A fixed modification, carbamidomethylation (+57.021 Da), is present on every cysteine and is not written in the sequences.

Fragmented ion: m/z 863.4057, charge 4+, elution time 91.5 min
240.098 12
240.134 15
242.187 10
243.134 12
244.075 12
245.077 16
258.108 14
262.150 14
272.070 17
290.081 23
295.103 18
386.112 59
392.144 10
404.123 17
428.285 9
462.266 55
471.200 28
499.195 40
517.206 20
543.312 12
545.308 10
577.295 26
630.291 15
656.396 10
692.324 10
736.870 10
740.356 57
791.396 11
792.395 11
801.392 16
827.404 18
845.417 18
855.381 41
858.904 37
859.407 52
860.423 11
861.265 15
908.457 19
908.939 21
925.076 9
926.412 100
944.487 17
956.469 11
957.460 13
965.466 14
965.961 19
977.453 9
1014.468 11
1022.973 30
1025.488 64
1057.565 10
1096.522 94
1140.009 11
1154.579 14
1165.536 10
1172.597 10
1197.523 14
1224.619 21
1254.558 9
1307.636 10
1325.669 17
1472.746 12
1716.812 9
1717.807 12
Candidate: ECNLLKSVLDSM[Oxidation]DNVDEFTKAVADYDSISR
Confidence: 99%
Modified residues: oxidation on M12 | Molecular formula: C145H232N38O55S2 | Theoretical neutral mass: 3449.5967 Da | Explained intensity: 78% | Bonds covered: 23 of 29 | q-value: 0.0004 | Neutral mass: 3449.594 Da | Stretches of unproven order: E1-C2, K6-S7, S11-M12, N14-V15, S27-I28, S29-R30
What each peak is: 926.412 = y8, 1096.522 = y10, 1025.488 = y9, 386.112 = b3-H2O, 740.356 = y6, 462.266 = y4, 859.407 = y15^2 13C, 855.381 = y7, 499.195 = b4-H2O, 858.904 = y15^2, 1022.973 = y18^2, 577.295 = y5, 290.081 = b2, 1224.619 = y11, 517.206 = b4, 965.961 = y17^2 13C, 845.417 = b7, 827.404 = b7-H2O, 944.487 = b8, 404.123 = b3, 1325.669 = y12, 272.070 = b2-H2O, 801.392 = y14^2, 245.077 = internal DE, 630.291 = b5, 965.466 = y17^2, 1154.579 = b10-H2O, 262.150 = y2, 1197.523 = y21^2, 1472.746 = y13, 1717.807 = y15 13C, 792.395 = y14-H2O^2, 1140.009 = y20^2, 1014.468 = y18-NH3^2, 392.144 = internal DEF, 736.870 = y13^2, 1057.565 = b9, 242.187 = internal LK, 1172.597 = b10, 1716.812 = y15, 428.285 = internal LKSV

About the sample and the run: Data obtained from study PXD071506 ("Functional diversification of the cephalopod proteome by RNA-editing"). Species listed for the study: Homo sapiens and Doryteuthis pealeii. The proteins were cleaved with trypsin. Acquisition details: instrument Orbitrap Exploris 480, fragmentation HCD.